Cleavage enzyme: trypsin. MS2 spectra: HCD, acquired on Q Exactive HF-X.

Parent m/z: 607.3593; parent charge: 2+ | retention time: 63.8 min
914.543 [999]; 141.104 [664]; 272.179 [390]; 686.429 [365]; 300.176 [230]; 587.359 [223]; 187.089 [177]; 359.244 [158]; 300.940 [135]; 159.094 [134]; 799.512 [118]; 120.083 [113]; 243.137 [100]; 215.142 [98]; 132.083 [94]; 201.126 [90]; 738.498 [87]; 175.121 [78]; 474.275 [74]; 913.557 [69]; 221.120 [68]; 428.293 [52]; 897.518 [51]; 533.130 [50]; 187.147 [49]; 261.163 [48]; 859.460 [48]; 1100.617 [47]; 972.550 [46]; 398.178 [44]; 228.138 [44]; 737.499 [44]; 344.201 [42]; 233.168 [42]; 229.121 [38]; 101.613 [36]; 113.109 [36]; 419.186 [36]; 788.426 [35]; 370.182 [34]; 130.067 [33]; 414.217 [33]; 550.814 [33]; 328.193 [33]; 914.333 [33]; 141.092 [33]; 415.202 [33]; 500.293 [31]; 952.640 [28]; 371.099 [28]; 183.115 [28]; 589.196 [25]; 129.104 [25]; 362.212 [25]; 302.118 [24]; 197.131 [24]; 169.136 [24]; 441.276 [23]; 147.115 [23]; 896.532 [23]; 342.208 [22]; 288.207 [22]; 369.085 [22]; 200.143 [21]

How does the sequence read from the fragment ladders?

The precursor, m/z 607.3593 with charge state 2+, has neutral mass 1212.704 Da.

y ladder, read from the C-terminal end, beginning with water plus a proton (19.018):
y1 175.121: +156.103 = R
y2 288.207: +113.086 = L/I
y3 359.244: +71.037 = A
y4 474.275: +115.031 = D
y5 587.359: +113.084 = L/I
y6 686.429: +99.070 = V
y7 799.512: +113.083 = L/I
y8 914.543: +115.031 = a mass that would fit D
y9 1100.617: +186.074 = W
How far from the last y ion to MH+? 113.09 = L/I

b series, read from the N-terminus, beginning at a proton (1.007):
b2 300.176: +299.169 = maybe L/I + W; order not shown
b3 415.202: +115.026 = a mass that would fit D

Partial sequence: LW[gap 115.026]LVLDALR. Any L could be I.

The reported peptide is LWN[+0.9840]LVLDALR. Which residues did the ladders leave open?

- N[+0.9840]: calculated 115.027, observed 115.026
Peptide mass: 1212.687 Da (calculated).

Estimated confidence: high, 99%
Fragment assignments: 159.094 imm(W) | 175.121 y1 | 201.126 N[+0.9840]L-CO internal | 229.121 N[+0.9840]L internal | 272.179 a2 | 288.207 y2 | 300.176 b2 | 302.118 WN[+0.9840] internal | 328.193 N[+0.9840]LV internal | 359.244 y3 | 398.178 b3-NH3 | 415.202 b3 | 441.276 N[+0.9840]LVL internal | 474.275 y4 | 550.814 y9(2+) | 587.359 y5 | 686.429 y6 | 799.512 y7 | 896.532 y8-H2O | 897.518 y8-NH3 | 914.543 y8 | 1100.617 y9